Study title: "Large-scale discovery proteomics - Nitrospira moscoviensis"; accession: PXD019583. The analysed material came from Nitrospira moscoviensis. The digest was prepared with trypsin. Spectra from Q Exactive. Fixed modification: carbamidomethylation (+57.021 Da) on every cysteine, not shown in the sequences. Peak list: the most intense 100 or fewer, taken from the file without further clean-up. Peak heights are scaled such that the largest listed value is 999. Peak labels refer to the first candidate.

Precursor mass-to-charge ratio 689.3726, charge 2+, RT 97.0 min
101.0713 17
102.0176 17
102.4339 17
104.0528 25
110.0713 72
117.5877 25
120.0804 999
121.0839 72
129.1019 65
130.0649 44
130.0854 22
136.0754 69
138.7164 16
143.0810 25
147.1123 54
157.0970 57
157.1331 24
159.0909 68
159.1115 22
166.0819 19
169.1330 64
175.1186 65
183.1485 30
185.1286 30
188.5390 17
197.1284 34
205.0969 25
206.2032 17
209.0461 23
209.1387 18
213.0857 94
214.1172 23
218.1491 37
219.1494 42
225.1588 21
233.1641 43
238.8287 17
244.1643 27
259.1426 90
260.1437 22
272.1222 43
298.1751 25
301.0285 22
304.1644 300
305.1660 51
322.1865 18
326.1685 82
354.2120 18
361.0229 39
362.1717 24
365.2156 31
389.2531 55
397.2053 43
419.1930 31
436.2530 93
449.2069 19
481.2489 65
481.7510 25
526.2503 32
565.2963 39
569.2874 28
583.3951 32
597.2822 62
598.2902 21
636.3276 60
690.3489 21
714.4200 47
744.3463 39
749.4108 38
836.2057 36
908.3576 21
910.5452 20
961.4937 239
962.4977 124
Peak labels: 120.0804 -> imm. F; 304.1644 -> b3; 961.4937 -> y9; 962.4977 -> y9+i; 213.0857 -> internal PD; 436.2530 -> y4; 326.1685 -> internal LPD; 121.0839 -> imm. F+i; 481.2489 -> y9^2; 129.1019 -> a2; 597.2822 -> internal PDIAEA; 636.3276 -> y6; 157.0970 -> b2; 147.1123 -> y1; 305.1660 -> b3+i; 272.1222 -> internal AEA; 397.2053 -> internal PDIA; 565.2963 -> y5; 749.4108 -> y7; 218.1491 -> y2; 526.2503 -> internal PDIAE; 365.2156 -> y3; 419.1930 -> internal AEAF; 185.1286 -> internal IA; 205.0969 -> internal GF; 481.7510 -> y9^2+i; 157.1331 -> internal IA-CO; 130.0854 -> y1-NH3; 598.2902 -> internal PDIAEA+i
Match: VGFLPDIAEAFAK, probability 99%
Mods: none; Elemental formula: C66H100N14O18; Monoisotopic mass: 1376.7340 Da; Error: -2.4 ppm; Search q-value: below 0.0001; From protein: ATP synthase subunit delta (atpH, A0A0K2G789); Position in protein: 106-118; Precursor neutral mass: 1376.731 Da; Order not fixed by the main ion series: V1-G2, P5-D6